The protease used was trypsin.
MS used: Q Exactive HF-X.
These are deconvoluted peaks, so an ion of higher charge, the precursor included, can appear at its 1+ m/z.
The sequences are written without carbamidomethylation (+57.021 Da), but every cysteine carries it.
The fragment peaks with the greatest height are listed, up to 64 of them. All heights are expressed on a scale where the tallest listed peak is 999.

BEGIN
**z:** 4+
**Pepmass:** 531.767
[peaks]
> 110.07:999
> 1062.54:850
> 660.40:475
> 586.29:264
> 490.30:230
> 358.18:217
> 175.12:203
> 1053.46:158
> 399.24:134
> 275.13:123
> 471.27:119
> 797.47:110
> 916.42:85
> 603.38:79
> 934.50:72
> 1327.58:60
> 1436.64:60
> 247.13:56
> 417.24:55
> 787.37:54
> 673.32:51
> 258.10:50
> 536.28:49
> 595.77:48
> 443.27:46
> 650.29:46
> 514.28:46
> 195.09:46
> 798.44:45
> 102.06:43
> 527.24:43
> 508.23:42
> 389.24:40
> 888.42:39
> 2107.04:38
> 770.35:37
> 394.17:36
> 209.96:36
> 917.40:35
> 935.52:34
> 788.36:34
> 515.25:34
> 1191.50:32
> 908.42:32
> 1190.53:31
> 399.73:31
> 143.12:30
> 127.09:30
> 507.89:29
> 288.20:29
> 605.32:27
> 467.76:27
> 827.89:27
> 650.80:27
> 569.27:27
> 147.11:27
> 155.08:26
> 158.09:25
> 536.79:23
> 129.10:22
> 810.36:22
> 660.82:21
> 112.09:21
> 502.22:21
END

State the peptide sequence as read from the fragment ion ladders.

Precursor: m/z 531.767; charge: 4+; neutral mass: 2123.039 Da.

y ladder, starting at 19.018 for water plus a proton, read from the C-terminus:
y1 175.12: +156.10 = R
y2 288.20: +113.08 = L/I
y3 389.24: +101.04 = T
y4 490.30: +101.06 = T
y5 603.38: +113.08 = L/I
y6 660.40: +57.02 = G
y7 797.47: +137.07 = H
Last y ion to MH+: 1326.58 = a gap of unknown composition

b ladder as read from the N-terminus, with a proton (1.007) as the base:
b(n) 358.18: +357.17 = a gap of unknown composition
b(n) 471.27: +113.09 = L/I
b(n) 586.29: +115.02 = D
b(n) 673.32: +87.03 = S
b(n) 787.37: +114.05 = N
b(n) 916.42: +129.05 = E
b(n) 1190.53: +274.11 = a gap consistent with H + H
b(n) 1327.58: +137.05 = H

From these steps alone: {357.17}LDSNE{274.11}HHGLTTLR. Any L could be I.

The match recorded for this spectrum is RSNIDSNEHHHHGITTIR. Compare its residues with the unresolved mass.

Gap 357.17 -> RSN (357.176)
Gap 274.11 -> HH (274.118)
Its calculated mass is 2123.037 Da, and the precursor gives 2123.039.

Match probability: 99%
What each peak is:
- 110.07: imm. H
- 660.40: y6
- 586.29: b5
- 490.30: y4
- 358.18: b3
- 175.12: y1
- 1053.46: b9
- 399.24: y7²⁺
- 275.13: int(HH)
- 471.27: b4
- 797.47: y7
- 916.42: b8
- 603.38: y5
- 1327.58: b11
- 787.37: b7
- 673.32: b6
- 536.28: y9²⁺
- 595.77: b10²⁺
- 443.27: a4
- 195.09: int(HG)
- 102.06: imm. E
- 527.24: b9²⁺
- 389.24: y3
- 888.42: a8
- 770.35: b7-NH3
- 1190.53: b10
- 507.89: b13³⁺
- 288.20: y2
- 467.76: y8²⁺
- 569.27: b5-NH3
- 158.09: y1-NH3
- 112.09: imm. R-NH3